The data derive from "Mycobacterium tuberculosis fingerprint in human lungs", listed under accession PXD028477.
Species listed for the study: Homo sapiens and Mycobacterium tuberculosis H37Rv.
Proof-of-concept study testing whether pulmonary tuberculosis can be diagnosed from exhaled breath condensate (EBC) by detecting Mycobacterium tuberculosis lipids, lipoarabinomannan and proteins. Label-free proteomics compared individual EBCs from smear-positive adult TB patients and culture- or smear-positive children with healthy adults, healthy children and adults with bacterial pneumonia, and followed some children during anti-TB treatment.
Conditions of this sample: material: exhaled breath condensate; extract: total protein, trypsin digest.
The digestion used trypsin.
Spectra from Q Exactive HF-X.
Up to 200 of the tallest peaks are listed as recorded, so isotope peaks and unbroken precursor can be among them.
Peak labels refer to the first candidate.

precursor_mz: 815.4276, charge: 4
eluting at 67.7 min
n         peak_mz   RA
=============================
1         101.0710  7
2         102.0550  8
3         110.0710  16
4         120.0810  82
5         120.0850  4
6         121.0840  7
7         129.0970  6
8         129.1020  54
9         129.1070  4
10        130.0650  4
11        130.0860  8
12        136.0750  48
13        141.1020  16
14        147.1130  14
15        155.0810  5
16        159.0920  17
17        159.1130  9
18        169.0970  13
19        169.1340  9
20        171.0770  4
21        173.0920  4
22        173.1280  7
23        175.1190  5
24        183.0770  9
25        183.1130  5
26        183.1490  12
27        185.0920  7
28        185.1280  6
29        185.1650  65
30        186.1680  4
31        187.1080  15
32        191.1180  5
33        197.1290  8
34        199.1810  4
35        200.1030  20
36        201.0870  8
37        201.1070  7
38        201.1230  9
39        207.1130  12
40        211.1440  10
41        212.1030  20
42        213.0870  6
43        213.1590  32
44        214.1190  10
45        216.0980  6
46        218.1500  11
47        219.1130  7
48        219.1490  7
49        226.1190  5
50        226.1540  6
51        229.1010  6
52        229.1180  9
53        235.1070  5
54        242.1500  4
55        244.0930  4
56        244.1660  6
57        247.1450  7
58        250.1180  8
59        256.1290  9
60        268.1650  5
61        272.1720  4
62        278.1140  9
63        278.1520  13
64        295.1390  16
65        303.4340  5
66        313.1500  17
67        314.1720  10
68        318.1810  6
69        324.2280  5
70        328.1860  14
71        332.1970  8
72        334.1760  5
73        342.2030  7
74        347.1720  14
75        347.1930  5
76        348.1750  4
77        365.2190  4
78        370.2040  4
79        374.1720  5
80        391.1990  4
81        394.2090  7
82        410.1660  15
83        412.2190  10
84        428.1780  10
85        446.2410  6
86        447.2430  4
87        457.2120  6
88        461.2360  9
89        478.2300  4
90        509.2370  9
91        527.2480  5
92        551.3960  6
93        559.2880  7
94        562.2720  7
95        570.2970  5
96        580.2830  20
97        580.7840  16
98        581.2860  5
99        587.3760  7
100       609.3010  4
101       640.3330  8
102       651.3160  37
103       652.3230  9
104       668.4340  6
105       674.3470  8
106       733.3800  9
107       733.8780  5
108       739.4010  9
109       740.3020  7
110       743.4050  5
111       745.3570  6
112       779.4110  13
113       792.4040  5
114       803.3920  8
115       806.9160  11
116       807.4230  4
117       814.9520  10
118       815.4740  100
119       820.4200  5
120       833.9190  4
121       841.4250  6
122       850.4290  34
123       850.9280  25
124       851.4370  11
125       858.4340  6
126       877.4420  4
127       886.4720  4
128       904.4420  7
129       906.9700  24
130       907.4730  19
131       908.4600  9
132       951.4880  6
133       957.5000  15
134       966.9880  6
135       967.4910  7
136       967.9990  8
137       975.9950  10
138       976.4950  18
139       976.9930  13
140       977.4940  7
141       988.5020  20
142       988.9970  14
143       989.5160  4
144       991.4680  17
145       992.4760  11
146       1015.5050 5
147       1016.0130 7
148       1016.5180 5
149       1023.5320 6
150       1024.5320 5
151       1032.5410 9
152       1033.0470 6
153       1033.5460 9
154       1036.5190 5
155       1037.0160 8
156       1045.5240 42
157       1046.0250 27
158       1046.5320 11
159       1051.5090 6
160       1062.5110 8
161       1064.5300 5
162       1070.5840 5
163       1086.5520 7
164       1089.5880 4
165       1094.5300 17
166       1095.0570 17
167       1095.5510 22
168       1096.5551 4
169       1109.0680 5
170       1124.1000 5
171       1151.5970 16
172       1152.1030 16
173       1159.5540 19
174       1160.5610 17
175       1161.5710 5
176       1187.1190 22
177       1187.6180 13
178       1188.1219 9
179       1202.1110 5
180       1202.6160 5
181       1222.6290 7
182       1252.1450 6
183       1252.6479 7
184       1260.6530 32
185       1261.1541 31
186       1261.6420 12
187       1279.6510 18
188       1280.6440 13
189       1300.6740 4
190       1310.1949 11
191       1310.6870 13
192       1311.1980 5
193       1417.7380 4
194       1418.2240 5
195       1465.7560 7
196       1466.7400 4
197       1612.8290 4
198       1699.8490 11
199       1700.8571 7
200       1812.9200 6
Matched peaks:
y1 147.1130
y2 278.1520
y5 651.3160
y6 779.4110
y7 908.4600
y8 1094.5300
y9 1222.6290
y10 1279.6510
y11 1465.7560
y11^2 733.3800
y12 1612.8290
y12^2 806.9160
y13 1699.8490
y13^2 850.4290
y14 1812.9200
y14^2 906.9700
y15^2 988.5020
y16^2 1045.5240
y17^2 1095.0570
y18^2 1151.5970
y19^2 1187.1190
y20^2 1260.6530
y21^2 1310.1949
y23^2 1417.7380
b2 213.1590
b3 328.1860
b6 640.3330
b7 739.4010
b8 886.4720
b9 957.5000
b10 1070.5840
y1-18 129.1020
y1-17 130.0860
y13-18^2 841.4250
y16-18^2 1036.5190
y16-17^2 1037.0160
y17-17^2 1086.5520
y20-17^2 1252.1450
a2 185.1650
internal TV-28 173.1280
internal TV-18 183.1130
internal DP-28 185.0920
internal AL 185.1280
internal FA-28 191.1180
internal TV 201.1230
internal SF-28 207.1130
internal PN 212.1030
internal DP 213.0870
internal VN 214.1190
internal NT 216.0980
internal FA 219.1130
internal VF-28 219.1490
internal KP 226.1540
internal LD 229.1180
internal SF 235.1070
internal VF 247.1450
internal NY-28 250.1180
internal NY 278.1140
internal PNT-18 295.1390
internal PNT 313.1500
internal VFA 318.1810
internal FAL 332.1970
internal FK(+58.01) 334.1760
internal PFE 374.1720
internal NYI 391.1990
internal PNTV 412.2190
internal DPNT 428.1780
internal NYIS 478.2300
internal PNTVF 559.2880
imm E 102.0550
imm F 120.0810
imm Y 136.0750
imm W 159.0920
imm F M+1 121.0840
a2 M+1 186.1680
y5 M+1 652.3230
y11^2 M+1 733.8780
y12^2 M+1 807.4230
y13^2 M+1 850.9280
y13^2 M+2 851.4370
y14^2 M+1 907.4730
y15^2 M+1 988.9970
y16^2 M+1 1046.0250
y16^2 M+2 1046.5320
y17^2 M+1 1095.5510
y18^2 M+1 1152.1030
y19^2 M+1 1187.6180
y19^2 M+2 1188.1219
y20-17^2 M+1 1252.6479
y20^2 M+1 1261.1541
y10 M+1 1280.6440
y21^2 M+1 1310.6870
y21^2 M+2 1311.1980
y13 M+1 1700.8571
First choice: VLDPNTVFALVNYISFK(+58.01)GKWEKPFEMK, likely, 75%; or anything else, unlikely, 25%
Observed mass: 3257.681 Da